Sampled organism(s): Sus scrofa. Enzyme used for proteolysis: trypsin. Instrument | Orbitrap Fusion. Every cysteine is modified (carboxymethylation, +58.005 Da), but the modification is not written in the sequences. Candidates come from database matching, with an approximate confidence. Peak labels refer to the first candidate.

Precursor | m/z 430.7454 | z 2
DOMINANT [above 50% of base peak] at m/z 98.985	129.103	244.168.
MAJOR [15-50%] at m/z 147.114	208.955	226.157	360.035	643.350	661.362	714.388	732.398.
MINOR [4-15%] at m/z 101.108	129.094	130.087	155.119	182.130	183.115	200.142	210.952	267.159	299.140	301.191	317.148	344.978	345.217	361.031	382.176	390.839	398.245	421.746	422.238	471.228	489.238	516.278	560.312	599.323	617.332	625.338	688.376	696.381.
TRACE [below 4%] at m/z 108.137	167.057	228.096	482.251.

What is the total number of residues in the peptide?
It has 9 residues.

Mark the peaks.
147.114,y1
244.168,y2
345.217,y3
560.312,y6
661.362,y7
732.398,y8
200.142,b2
301.191,b3
516.278,b6
617.332,b7
714.388,b8
129.103,y1-H2O
130.087,y1-NH3
226.157,y2-H2O
398.245,y4-H2O
643.350,y7-H2O
182.130,b2-H2O
183.115,b2-NH3
599.323,b7-H2O
696.381,b8-H2O
101.108,a1
421.746,precursor-H2O 2+
422.238,precursor-NH3 2+
317.148,ATGS internal

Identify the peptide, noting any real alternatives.
KATGSATPK (secure)